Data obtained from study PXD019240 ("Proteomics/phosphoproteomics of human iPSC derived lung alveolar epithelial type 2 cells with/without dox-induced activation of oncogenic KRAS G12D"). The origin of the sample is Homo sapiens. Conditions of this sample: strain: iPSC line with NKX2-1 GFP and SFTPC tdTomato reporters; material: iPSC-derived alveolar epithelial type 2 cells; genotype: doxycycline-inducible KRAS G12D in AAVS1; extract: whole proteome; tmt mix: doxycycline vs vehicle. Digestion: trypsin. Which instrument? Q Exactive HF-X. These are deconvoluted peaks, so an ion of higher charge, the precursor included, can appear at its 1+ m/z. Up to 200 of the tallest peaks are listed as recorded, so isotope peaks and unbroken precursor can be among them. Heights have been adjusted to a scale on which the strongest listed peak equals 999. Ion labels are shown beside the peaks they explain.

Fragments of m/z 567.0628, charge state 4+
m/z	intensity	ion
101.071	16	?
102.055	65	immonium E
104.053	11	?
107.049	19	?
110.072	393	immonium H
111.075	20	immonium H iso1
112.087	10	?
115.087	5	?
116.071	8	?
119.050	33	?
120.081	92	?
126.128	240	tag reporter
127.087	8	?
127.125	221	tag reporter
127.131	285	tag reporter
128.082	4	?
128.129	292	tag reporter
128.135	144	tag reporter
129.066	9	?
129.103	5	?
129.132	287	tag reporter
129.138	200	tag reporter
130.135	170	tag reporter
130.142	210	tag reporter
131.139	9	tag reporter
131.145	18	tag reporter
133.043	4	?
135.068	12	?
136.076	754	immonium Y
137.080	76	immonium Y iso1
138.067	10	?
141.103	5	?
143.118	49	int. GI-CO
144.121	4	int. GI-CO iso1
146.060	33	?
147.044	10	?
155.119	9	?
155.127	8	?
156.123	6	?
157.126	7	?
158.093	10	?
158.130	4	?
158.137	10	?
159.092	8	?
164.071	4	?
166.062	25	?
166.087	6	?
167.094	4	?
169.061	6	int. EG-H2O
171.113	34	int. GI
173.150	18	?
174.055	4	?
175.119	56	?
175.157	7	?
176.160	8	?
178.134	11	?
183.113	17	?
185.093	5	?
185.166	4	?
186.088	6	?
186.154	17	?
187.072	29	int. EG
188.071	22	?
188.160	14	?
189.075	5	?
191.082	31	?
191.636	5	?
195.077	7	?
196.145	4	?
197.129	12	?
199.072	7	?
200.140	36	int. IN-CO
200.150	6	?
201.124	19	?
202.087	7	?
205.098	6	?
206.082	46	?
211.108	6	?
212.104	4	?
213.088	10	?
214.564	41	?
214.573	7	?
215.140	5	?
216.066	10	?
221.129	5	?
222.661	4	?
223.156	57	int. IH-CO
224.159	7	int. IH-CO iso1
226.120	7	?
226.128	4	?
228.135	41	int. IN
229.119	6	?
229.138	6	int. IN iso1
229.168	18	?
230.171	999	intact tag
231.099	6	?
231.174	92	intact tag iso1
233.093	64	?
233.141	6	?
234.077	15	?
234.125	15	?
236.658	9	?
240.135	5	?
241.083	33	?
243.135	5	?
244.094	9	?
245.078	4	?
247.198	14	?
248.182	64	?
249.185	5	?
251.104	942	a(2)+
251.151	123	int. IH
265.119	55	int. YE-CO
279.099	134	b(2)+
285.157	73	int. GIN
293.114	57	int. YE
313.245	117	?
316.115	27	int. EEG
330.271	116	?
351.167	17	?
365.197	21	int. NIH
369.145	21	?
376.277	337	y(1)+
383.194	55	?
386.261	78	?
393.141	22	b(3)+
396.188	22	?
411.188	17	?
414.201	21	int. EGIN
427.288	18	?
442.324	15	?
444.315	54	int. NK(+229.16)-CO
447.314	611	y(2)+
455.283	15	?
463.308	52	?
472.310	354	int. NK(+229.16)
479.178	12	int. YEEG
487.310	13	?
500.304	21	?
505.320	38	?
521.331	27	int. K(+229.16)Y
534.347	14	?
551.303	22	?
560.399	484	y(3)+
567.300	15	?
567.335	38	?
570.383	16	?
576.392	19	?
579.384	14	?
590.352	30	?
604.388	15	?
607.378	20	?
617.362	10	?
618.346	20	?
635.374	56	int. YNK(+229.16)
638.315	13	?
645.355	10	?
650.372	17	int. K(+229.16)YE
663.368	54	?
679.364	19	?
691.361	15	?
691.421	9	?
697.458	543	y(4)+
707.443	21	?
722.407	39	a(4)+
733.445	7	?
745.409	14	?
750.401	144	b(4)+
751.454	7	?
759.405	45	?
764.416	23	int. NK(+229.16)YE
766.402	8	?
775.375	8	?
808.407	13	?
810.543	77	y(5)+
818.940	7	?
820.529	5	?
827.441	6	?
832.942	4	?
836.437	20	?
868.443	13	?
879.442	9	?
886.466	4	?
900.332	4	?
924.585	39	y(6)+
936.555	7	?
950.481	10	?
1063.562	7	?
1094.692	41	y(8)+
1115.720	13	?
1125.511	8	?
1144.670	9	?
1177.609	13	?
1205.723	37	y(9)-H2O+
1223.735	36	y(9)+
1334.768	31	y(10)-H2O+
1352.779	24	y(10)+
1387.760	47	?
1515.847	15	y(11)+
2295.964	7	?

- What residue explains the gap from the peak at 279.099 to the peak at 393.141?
  The gap comes to 114.042. The residue that fits is asparagine (N), residue mass 114.043.

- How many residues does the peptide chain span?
  It contains 15 residues.

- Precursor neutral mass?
  2264.222 Da [(m/z − 1.00728) × 4].

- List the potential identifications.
  1) DYNK(+229.16)YEEGINIHLAK(+229.16) (prob. 99%)

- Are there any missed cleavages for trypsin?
  No cut occurred after K4, so the count is 1.

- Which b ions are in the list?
  b2, b3 and b4.

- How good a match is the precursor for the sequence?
  +0.6 ppm, based on a calculated m/z of 567.0624.